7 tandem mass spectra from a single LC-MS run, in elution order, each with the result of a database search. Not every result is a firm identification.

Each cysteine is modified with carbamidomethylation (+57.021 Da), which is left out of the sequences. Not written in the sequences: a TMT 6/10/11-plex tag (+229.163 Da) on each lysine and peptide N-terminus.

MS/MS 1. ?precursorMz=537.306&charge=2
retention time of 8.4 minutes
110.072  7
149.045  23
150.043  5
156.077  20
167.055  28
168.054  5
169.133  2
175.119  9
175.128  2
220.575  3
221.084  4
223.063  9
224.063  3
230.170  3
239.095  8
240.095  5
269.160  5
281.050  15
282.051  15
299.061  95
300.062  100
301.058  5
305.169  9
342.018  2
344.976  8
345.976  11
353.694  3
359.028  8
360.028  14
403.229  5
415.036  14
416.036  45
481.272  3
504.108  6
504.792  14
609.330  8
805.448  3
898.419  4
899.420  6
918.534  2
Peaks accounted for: 156.077 [y1], 269.160 [y2], 481.272 [b2], 609.330 [b3], 353.694 [b4 2+], 805.448 [b5], 403.229 [b5 2+], 918.534 [b6], 110.072 [immonium H], 230.170 [cleaved tag]
Proposed sequence: NHQPVLH
Posterior probability: 75%

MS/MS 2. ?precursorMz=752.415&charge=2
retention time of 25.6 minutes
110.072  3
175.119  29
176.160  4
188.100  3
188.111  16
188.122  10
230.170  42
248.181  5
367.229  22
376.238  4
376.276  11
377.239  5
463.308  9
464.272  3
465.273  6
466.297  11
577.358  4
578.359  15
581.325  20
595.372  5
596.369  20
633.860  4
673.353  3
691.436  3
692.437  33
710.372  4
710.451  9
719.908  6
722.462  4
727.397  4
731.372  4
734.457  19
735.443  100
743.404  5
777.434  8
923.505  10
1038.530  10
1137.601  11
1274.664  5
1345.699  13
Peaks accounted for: 376.276 [y1], 463.308 [y2], 923.505 [y5], 1038.530 [y6], 1137.601 [y7], 367.229 [b1], 466.297 [b2], 581.325 [b3], 710.372 [b4], 777.434 [y4-NH3], 743.404 [parent-H2O 2+], 110.072 [immonium H], 230.170 [cleaved tag]
Proposed sequence: HVDEW(diox)ISK
Posterior probability: 85%
Molecular formula: C62[13C]8H108N14[15N]2O20 | Share of listed intensity explained: 33%

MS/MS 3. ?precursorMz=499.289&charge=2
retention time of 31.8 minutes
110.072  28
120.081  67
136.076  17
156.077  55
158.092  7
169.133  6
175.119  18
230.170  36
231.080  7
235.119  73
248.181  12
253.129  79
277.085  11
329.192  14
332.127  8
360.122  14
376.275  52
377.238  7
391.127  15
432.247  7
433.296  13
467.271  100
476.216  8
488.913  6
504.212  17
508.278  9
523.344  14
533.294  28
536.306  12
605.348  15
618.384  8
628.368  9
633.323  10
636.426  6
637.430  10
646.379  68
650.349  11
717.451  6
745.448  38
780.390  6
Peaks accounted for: no ion series assigned
Proposed sequence: unknown

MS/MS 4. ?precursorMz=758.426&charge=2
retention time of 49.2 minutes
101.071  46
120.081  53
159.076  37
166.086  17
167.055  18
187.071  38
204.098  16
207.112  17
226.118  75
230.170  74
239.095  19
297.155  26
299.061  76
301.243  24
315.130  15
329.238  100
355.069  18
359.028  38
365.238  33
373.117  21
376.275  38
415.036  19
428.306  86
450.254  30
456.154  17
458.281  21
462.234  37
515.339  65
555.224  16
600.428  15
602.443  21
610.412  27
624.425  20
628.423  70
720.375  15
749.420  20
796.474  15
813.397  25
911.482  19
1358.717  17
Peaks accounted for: 376.275 [y1], 602.443 [y3], 796.474 [y5], 458.281 [b2], 720.375 [b4], 749.420 [parent-H2O 2+], 120.081 [immonium F], 230.170 [cleaved tag]
Proposed sequence: IDFDGDLLK and a sodium ion in place of a proton (+21.982 Da), position not fixed by the fragments
Posterior probability: 40%

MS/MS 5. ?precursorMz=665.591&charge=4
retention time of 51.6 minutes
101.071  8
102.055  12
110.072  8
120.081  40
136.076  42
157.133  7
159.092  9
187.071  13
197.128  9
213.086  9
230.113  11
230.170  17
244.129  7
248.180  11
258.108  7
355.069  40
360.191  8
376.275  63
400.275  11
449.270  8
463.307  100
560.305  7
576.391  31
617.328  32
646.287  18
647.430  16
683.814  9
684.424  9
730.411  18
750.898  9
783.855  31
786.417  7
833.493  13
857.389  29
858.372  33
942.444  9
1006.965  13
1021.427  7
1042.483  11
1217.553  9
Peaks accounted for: 376.275 [y1], 463.307 [y2], 576.391 [y3], 647.430 [y4], 833.493 [y6], 750.898 [y12 2+], 786.417 [y13 2+], 400.275 [b2], 560.305 [b3], 617.328 [b4], 730.411 [b5], 187.071 [internal DA], 258.108 [internal GEA], 101.071 [immonium Q], 102.055 [immonium E], 120.081 [immonium F], 230.170 [cleaved tag]
Proposed sequence: GLCGLQDDAGQAEFLGEALSK and a sodium ion in place of a proton (+21.982 Da), position not fixed by the fragments
Posterior probability: 90%

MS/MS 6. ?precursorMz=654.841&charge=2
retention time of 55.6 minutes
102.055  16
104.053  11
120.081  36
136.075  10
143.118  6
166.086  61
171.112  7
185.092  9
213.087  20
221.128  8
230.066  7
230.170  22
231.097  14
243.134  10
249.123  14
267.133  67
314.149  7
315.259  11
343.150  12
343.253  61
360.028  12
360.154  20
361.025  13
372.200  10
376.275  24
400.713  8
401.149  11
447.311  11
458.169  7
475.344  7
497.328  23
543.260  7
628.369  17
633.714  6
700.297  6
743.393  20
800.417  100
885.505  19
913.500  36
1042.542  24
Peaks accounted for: 166.086 [y1], 267.133 [y2], 343.253 [b1], 497.328 [b3], 628.369 [b4], 743.393 [b5], 800.417 [b6], 913.500 [b7], 1042.542 [b8], 249.123 [y2-H2O], 315.259 [a1], 885.505 [a7], 143.118 [internal GL-CO], 171.112 [internal GL], 213.087 [internal ET-H2O], 231.097 [internal ET], 243.134 [internal LE], 401.149 [internal PGMD], 458.169 [internal PGMDG], 102.055 [immonium E], 104.053 [immonium M], 120.081 [immonium F], 230.170 [cleaved tag]
Proposed sequence: LPGMDGLETF
Posterior probability: 99%
Molecular formula: C56[13C]4H94N11[15N]O18S | Share of listed intensity explained: 77%

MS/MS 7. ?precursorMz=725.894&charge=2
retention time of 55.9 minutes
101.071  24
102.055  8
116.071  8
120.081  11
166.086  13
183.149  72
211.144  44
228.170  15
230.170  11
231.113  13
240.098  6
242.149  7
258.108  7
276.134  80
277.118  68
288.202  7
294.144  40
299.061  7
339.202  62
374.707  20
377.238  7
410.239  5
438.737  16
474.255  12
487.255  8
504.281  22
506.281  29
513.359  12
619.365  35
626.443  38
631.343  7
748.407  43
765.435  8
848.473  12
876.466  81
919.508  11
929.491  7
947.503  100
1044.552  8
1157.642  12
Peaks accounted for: 166.086 [y1], 294.144 [y2], 504.281 [y4], 377.238 [b1], 506.281 [b2], 619.365 [b3], 748.407 [b4], 876.466 [b5], 947.503 [b6], 1044.552 [b7], 1157.642 [b8], 276.134 [y2-H2O], 277.118 [y2-NH3], 487.255 [y4-NH3], 929.491 [b6-H2O], 848.473 [a5], 919.508 [a6], 183.149 [internal PI-CO], 211.144 [internal PI], 240.098 [internal EQ-H2O], 242.149 [internal IQ], 258.108 [internal EQ], 339.202 [internal PIQ], 410.239 [internal QAPI], 101.071 [immonium Q], 102.055 [immonium E], 120.081 [immonium F], 230.170 [cleaved tag]
Proposed sequence: FEIEQAPIQF
Posterior probability: 99%
Molecular formula: C66[13C]4H104N13[15N]O19 | Share of listed intensity explained: 84%

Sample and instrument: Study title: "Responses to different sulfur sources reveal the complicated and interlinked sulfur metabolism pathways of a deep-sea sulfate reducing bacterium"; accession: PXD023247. The origin of the sample is Oceanidesulfovibrio marinus. Recorded for this sample: run type: fraction series; strain: CS1; material: cells. Proteolysis: trypsin. Mass spectrometer Q Exactive Plus, fragmentation HCD.